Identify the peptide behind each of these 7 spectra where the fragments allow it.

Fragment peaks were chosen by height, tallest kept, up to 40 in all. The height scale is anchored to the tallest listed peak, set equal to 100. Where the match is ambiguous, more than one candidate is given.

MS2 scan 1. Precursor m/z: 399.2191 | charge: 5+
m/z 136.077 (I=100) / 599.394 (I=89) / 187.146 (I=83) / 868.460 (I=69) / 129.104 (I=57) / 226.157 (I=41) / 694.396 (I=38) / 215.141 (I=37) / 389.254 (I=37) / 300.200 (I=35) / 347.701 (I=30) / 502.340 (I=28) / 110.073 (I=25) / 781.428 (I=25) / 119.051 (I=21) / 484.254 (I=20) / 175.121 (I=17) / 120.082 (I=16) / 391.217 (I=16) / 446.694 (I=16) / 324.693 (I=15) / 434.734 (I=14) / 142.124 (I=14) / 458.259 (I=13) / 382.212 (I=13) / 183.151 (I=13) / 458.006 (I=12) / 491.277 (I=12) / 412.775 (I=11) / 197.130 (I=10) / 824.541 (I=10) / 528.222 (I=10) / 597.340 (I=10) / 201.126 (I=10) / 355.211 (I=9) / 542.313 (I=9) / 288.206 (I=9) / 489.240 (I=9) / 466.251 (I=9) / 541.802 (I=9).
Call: (ac)-NRDAAARLTISSPLEAHK
Posterior probability: 0.90
Intensity explained: 34%
Assigned peaks: y3 = 355.211, y4 = 484.254, y5 = 597.340, y6 = 694.396, y6++ = 347.701, y7 = 781.428, y7++ = 391.217, y8 = 868.460, y8++ = 434.734, y9++ = 491.277, y10++ = 541.802, y1-H2O = 129.104, y7-H2O++ = 382.212, imm(H) = 110.073

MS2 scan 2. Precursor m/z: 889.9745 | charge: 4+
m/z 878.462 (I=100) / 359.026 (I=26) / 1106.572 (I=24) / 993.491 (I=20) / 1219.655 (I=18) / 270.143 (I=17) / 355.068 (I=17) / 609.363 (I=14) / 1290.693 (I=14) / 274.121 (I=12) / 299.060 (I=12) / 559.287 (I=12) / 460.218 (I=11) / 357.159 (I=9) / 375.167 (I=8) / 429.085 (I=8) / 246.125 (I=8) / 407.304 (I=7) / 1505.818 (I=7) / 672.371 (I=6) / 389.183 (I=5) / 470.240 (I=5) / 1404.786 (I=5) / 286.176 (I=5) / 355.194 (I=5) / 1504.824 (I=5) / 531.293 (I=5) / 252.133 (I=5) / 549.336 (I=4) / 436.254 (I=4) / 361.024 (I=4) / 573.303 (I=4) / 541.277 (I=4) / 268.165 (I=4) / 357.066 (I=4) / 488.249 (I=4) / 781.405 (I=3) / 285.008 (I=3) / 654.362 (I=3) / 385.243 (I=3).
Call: SLRNRNKFLSFREEC(cam)NTIALLLETFKENI with an M+1 precursor
Posterior probability: 0.55
Competing matches: something unlisted - 0.45
Assigned peaks: b5-H2O = 609.363

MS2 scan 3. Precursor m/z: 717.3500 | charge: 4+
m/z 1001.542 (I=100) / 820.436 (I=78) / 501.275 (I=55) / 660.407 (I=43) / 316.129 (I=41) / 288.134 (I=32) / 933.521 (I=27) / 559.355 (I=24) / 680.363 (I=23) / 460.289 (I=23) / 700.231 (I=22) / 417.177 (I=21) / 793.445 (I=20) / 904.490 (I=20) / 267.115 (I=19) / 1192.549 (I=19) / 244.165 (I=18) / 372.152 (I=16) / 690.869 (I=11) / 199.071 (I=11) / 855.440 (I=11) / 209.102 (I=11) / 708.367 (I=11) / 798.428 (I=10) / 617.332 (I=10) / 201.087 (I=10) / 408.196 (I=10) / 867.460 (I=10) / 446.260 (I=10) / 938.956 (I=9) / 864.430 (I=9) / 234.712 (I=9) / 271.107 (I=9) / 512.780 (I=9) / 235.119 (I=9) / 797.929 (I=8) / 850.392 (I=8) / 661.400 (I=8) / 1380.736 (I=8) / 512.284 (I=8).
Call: ESAEN(deam)C(cam)DKSLHTLFGDKLC(cam)TVATLR
Posterior probability: 0.65
Competing matches: ESAENC(cam)DKSLHTLFGDKLC(cam)TVATLR with an M+1 precursor - 0.25
Assigned peaks (top candidate): y4 = 460.289, y5 = 559.355, y6 = 660.407, y7 = 820.436, y8 = 933.521, y11++ = 617.332, y12 = 1380.736, y12++ = 690.869, y14++ = 797.929, b2-H2O = 199.071, y14++ 13C = 798.428

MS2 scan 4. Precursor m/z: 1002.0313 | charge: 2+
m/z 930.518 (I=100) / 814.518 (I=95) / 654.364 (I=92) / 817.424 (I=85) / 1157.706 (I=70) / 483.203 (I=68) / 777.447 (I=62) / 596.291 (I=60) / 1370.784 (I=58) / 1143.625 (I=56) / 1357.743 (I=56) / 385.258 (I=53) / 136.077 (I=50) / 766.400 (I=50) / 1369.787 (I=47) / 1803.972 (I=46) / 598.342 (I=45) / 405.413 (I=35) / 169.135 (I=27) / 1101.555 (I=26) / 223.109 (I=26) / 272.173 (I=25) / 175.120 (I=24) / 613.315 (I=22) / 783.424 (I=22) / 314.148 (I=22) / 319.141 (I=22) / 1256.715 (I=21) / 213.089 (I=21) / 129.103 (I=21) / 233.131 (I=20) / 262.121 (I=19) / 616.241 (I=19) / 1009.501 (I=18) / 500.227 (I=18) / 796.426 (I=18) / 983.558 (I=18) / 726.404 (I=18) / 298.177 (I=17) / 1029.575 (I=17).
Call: (carb)-RSYPVTLNVLYGPDLPR
Posterior probability: 0.90
Intensity explained: 46%
Assigned peaks: y1 = 175.120, y2 = 272.173, y3 = 385.258, y6 = 654.364, y7 = 817.424, y8 = 930.518, y9 = 1029.575, y10 = 1143.625, y11 = 1256.715, y12 = 1357.743, y14++ = 777.447, y16 = 1803.972, int. PD = 213.089, int. PVT = 298.177, imm(Y) = 136.077

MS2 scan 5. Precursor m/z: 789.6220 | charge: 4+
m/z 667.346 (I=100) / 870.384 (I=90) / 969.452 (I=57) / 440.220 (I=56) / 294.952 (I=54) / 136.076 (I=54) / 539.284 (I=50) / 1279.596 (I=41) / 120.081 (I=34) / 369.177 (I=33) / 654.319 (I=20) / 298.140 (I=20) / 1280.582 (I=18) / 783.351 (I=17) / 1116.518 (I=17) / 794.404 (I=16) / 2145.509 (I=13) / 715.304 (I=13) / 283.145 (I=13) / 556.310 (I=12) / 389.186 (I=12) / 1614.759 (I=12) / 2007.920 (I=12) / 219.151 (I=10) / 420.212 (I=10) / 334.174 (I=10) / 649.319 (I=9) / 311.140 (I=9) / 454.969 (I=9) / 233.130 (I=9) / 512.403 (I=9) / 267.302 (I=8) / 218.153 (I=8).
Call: PEAAAVQPYQDQTYQSVYFVSESFSDAK
Posterior probability: 0.90
Intensity explained: 78%
Assigned peaks: y2 = 218.153, y4 = 420.212, y6 = 654.319, y7 = 783.351, y8 = 870.384, y9 = 969.452, y10 = 1116.518, y11 = 1279.596, b3 = 298.140, b4 = 369.177, b5 = 440.220, b6 = 539.284, b7 = 667.346, b7-H2O = 649.319, b12-H2O = 1280.582, int. YF-CO = 283.145, int. YF = 311.140, int. QPY = 389.186, imm(F) = 120.081, imm(Y) = 136.076

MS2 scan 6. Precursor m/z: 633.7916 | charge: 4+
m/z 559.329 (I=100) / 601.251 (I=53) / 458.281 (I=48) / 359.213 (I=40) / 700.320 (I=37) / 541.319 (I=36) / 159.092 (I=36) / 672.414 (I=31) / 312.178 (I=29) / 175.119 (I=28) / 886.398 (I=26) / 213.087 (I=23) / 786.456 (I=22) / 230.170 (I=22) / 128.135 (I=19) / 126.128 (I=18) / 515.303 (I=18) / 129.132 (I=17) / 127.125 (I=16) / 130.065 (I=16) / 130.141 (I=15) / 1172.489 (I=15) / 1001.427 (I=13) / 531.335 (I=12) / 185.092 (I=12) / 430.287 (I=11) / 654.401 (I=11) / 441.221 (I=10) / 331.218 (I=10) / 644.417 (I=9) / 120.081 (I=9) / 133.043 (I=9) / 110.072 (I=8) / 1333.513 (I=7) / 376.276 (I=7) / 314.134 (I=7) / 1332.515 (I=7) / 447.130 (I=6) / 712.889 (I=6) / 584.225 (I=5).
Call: TKEVTINPDTTC(cam)GNDWVC(cam)EHR
Posterior probability: 0.90
Intensity explained: 36%
Assigned peaks: y1 = 175.119, y2 = 312.178, y3 = 441.221, y4 = 601.251, y5 = 700.320, y6 = 886.398, y7 = 1001.427, y9 = 1172.489, y10 = 1332.515, y4-NH3 = 584.225, int. PDT = 314.134, int. C(cam)GND = 447.130, imm(H) = 110.072, imm(C(cam)) = 133.043, imm(W) = 159.092, y10 13C = 1333.513

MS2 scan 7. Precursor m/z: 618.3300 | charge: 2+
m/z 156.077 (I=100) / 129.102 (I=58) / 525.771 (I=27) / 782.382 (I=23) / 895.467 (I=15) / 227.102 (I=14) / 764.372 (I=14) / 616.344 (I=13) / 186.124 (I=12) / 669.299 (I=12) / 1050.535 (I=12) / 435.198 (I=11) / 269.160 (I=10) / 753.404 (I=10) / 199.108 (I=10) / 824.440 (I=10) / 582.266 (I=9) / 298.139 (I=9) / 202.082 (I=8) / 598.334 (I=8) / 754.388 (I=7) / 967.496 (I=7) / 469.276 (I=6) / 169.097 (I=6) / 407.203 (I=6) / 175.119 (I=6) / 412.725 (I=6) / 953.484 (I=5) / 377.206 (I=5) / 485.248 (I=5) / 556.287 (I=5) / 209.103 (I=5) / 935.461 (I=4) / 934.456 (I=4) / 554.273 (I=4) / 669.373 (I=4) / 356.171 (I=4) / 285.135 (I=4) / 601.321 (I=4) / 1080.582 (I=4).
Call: GKPEAHFSLIH
Posterior probability: 0.99
Intensity explained: 67%
Assigned peaks: y1 = 156.077, y2 = 269.160, y4 = 469.276, y5 = 616.344, y6 = 753.404, y6++ = 377.206, y7 = 824.440, y7++ = 412.725, y8 = 953.484, y9 = 1050.535, y9++ = 525.771, b2 = 186.124, b9 = 967.496, b10 = 1080.582, y5-H2O = 598.334, b2-NH3 = 169.097, int. PE-CO = 199.108, int. AH = 209.103, int. PE = 227.102, int. HF = 285.135, int. PEA = 298.139, int. AHF = 356.171, int. PEAH = 435.198, int. HFSL = 485.248, int. PEAHF = 582.266, int. PEAHFS = 669.299

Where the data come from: organism=Homo sapiens. Fragmentation was carried out by HCD.